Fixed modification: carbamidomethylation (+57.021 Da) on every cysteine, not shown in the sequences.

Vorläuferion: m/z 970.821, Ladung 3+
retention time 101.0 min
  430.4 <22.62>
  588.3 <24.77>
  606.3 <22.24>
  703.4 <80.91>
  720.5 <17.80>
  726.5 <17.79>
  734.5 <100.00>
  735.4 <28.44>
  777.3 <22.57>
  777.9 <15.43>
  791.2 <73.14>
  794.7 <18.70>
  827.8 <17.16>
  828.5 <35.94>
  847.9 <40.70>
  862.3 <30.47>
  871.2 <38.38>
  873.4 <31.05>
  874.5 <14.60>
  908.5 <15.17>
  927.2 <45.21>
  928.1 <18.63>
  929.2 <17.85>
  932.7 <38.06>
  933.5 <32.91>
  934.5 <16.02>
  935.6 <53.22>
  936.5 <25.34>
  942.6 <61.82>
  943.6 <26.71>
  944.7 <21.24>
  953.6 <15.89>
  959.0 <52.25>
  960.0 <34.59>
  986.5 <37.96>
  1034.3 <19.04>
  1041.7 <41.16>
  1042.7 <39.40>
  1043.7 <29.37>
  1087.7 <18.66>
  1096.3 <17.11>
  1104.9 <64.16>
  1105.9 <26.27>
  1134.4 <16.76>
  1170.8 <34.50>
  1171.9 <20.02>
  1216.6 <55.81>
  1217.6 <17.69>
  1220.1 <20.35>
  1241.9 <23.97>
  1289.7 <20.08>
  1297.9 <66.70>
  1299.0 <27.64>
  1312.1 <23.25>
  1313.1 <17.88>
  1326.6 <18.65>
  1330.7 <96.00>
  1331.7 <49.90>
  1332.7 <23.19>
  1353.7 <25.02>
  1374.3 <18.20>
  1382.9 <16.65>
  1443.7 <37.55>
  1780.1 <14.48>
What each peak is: {"y4+": 430.4, "y8+": 828.5, "y9+": 942.6, "y10+": 1041.7, "y11+": 1170.8, "y12+": 1330.7, "y13+": 1443.7, "y15++": 847.9, "y20++": 1104.9, "y26+++": 932.7, "b6+": 588.3, "b7+": 703.4, "b9+": 873.4, "b10+": 986.5, "b11+": 1087.7, "b12+": 1216.6, "b13+": 1353.7, "b14++": 734.5, "b15++": 791.2, "b16++": 871.2, "b17++": 935.6, "b21++": 1134.4, "b22+++": 794.7, "b24++": 1297.9, "b25++": 1326.6, "b26++": 1382.9, "b9+ 13C": 874.5, "y9+ 13C": 943.6, "y11+ 13C": 1171.9, "b12+ 13C": 1217.6, "y12+ 13C": 1331.7}
Top candidate: DSSAARN[Deamidated]GLLTEHNICEVNGQNVIGLK
Reliability: 95%
Mods: deamidation on N7 | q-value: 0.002 | Measured neutral mass: 2909.441 Da | Residues whose order the peaks leave open: S2-R6, G8-L9, G20-Q21

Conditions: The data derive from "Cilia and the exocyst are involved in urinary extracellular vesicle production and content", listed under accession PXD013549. Origin (species): Canis lupus familiaris. Conditions of this sample: strain: MDCK; material: extracellular vesicles from conditioned medium; medium: MEM with 5% exosome-depleted FBS; extract: ultracentrifugation pellet, tryptic digest. The protease here was trypsin. Measured on LTQ Orbitrap Elite. Fragment masses are of low resolution, good to about 0.5 m/z.